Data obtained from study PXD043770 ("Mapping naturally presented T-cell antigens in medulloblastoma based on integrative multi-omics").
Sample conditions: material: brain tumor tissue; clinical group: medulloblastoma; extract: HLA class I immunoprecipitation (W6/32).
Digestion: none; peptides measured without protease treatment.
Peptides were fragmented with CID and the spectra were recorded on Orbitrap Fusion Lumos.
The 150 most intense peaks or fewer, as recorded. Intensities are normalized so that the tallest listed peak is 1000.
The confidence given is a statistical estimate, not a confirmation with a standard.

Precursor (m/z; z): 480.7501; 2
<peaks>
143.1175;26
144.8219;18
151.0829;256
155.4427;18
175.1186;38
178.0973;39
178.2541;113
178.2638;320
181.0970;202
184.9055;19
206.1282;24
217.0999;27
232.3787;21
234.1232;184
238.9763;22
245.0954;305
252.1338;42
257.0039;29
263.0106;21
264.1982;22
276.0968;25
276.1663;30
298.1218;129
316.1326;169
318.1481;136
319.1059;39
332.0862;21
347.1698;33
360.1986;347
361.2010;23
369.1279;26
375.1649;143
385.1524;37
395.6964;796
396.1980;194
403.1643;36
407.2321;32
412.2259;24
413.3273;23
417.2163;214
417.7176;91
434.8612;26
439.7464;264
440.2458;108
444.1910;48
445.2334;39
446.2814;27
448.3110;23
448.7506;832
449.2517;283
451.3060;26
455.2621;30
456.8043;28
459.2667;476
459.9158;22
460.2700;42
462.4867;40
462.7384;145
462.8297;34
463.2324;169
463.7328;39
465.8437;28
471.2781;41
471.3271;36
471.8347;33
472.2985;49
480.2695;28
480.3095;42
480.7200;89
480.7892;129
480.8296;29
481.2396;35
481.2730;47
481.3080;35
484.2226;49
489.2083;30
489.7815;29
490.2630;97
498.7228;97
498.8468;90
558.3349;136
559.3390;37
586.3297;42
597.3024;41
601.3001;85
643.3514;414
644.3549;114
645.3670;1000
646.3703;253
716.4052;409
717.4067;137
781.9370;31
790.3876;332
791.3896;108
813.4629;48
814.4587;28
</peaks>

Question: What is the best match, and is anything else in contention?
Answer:
1) M[Oxidation]PASVVGQR (confident)

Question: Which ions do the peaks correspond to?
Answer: 175.1186 (y1), 181.0970 (b2-CH4SO), 217.0999 (a2), 245.0954 (b2), 252.1338 (b3-CH4SO), 298.1218 (b3-H2O), 316.1326 (b3), 360.1986 (y3), 361.2010 (y3 isotope), 385.1524 (b4-H2O), 403.1643 (b4), 407.2321 (y8 2+), 448.7506 (precursor-CH4SO 2+), 449.2517 (precursor-CH4SO 2+ isotope), 459.2667 (y4), 460.2700 (y4 isotope), 484.2226 (b5-H2O), 558.3349 (y5), 559.3390 (y5 isotope), 601.3001 (b6), 645.3670 (y6), 646.3703 (y6 isotope), 716.4052 (y7), 717.4067 (y7 isotope), 813.4629 (y8), 814.4587 (y8 isotope)
Likely co-fragmented peptide: AVM[Oxidation]GNPVTR, 2+, precursor 480.75. Ions: 276.1663 (y2), 318.1481 (b3), 489.2083 (b5), 586.3297 (y5), 643.3514 (y6), 790.3876 (y7)